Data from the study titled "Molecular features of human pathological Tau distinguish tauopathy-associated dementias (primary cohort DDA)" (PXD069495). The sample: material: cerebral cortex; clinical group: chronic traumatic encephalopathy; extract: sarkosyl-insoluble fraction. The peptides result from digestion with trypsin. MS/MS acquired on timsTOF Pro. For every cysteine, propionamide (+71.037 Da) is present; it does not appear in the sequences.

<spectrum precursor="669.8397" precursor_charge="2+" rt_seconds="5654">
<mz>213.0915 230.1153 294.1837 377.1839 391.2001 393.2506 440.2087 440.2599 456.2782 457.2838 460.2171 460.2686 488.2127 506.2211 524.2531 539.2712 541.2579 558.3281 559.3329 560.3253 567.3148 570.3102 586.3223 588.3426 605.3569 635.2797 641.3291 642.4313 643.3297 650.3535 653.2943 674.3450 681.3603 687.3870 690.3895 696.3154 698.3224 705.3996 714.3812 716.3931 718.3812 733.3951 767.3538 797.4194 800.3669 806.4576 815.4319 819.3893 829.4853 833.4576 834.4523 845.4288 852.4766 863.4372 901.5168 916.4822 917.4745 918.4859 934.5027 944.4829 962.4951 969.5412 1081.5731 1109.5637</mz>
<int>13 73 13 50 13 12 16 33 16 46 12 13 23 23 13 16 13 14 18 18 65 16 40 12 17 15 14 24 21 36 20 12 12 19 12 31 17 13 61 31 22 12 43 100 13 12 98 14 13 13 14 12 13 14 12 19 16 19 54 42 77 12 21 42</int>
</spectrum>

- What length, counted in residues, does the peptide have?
  11 residues long.

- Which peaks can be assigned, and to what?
  - y2, 230.1153
- y3, 377.1839
- y4, 524.2531
- b4, 457.2838
- b5, 586.3223
- b6, 714.3812
- b7, 815.4319
- b8, 962.4951
- b9, 1109.5637
- b7-H2O, 797.4194
- b8-H2O, 944.4829
- a5, 558.3281
- a8, 934.5027
- a9, 1081.5731
- internal PLVEQ, 567.3148

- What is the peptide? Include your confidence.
  FPLVEQTFFPN
Match confidence: 0.98
Alternative assignments: none

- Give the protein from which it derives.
  Synapsin-3 (SYN3, O14994), residues 223 to 233.

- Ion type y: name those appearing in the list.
  y2, y3 and y4.

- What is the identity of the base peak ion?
  The ion at m/z 797.4194 is b7-H2O, corresponding to the first 7 residues (FPLVEQT), charge 1+ after loss of water.